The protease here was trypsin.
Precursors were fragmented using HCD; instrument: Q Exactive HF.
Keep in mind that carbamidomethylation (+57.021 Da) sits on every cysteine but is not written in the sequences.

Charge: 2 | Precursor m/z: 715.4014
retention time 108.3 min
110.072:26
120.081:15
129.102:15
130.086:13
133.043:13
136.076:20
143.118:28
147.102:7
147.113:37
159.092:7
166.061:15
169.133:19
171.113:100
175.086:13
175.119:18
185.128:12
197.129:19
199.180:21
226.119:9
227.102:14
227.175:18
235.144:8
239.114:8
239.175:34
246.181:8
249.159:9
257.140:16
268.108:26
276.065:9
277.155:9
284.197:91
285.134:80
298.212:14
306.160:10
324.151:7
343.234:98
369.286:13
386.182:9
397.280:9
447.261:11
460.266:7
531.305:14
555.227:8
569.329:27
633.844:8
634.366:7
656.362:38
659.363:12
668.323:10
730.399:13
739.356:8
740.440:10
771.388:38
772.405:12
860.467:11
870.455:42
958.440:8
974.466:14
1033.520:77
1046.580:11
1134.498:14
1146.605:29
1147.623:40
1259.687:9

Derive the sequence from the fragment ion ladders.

In neutral form, the 2+ precursor at m/z 715.4014 has a mass of 1428.788 Da.

y ions read from the C-terminal end; the starting point is water plus a proton (19.018):
y1 147.113: +128.095 = K
y2 246.181: +99.068 = V
y3 343.234: +97.053 = P
y5 569.329: +226.095 = a gap that may be E + P (this step gives no order)
y6 656.362: +87.033 = S
y7 771.388: +115.026 = D
y8 870.455: +99.067 = V
y9 1033.520: +163.065 = Y
y10 1146.605: +113.085 = L/I
y11 1259.687: +113.082 = L/I
Going from the last y ion to the whole peptide (MH+): 170.11 = a gap that may be A + V, or G + L/I (this step gives no order)

b ladder, read from the N-terminal end, beginning with a proton (1.007):
b2 171.113: +170.106 = a gap that may be A + V, or G + L/I (this step gives no order)
b3 284.197: +113.084 = L/I
b4 397.280: +113.083 = L/I

Sequence with mass gaps: <gap 170.106>LLYVDS<gap 226.095>PVK. Leu and Ile weigh the same, so both are written L.

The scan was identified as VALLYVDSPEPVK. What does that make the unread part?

170.106: VA, 170.106 by calculation
226.095: PE, 226.095 by calculation
Peptide mass: 1428.786 Da (calculated).

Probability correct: 99%
What each peak is:
y(1)-H2O+	129.102
y(1)-NH3+	130.086
immonium Y	136.076
a(2)+	143.118
y(1)+	147.113
int PV-CO	169.133
b(2)+	171.113
int AL	185.128
int PV	197.129
int LL-CO	199.180
int PE	227.102
int LL	227.175
y(2)+	246.181
int LY-CO	249.159
int LY	277.155
b(3)+	284.197
int ALL	298.212
y(3)+	343.234
a(4)+	369.286
b(4)+	397.280
y(5)+	569.329
y(6)+	656.362
y(7)+	771.388
y(8)+	870.455
y(9)+	1033.520
y(10)+	1146.605
y(11)+	1259.687
Likely co-fragmented peptide: VSCHALASSVCDEAQAWVR [z=3] - y(1)+ 175.119, y(3)+ 460.266, y(4)+ 531.305, y(5)+ 659.363, b(6)+ 668.323, y(6)+ 730.399, b(7)+ 739.356, y(8)+ 974.466, y(9)+ 1134.498